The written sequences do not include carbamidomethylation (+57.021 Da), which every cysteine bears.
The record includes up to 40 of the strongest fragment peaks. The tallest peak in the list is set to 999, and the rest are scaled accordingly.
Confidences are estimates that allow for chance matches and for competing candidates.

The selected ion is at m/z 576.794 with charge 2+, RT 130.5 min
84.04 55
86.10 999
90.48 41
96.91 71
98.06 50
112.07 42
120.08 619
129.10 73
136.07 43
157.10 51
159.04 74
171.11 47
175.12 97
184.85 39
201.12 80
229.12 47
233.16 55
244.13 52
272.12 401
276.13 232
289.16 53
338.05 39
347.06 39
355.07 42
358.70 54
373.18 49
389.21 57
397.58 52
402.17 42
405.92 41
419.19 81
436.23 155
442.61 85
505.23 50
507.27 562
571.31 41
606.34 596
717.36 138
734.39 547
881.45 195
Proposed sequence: (+43.01)-DLFQVAFNR (prob. 85%)
Modified residues: carbamylation on the N-terminus | Bond coverage: 8 of 8 | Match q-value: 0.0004 | Measured neutral mass: 1151.573 Da | Order not shown by the fragments: none
Interpreted peaks:
m/z 86.10: immonium L/I
m/z 120.08: immonium F
m/z 606.34: y5
m/z 507.27: y4
m/z 734.39: y6
m/z 272.12: b2
m/z 276.13: int(FQ)
m/z 881.45: y7
m/z 436.23: y3
m/z 717.36: b6
m/z 175.12: y1
m/z 419.19: b3
m/z 159.04: b1
m/z 389.21: int(LFQ)
m/z 84.04: immonium Q-NH3
m/z 289.16: y2
m/z 244.13: a2
m/z 171.11: int(VA)

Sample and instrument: Species: Rattus norvegicus. Digestion protease: trypsin. Recorded on Q Exactive.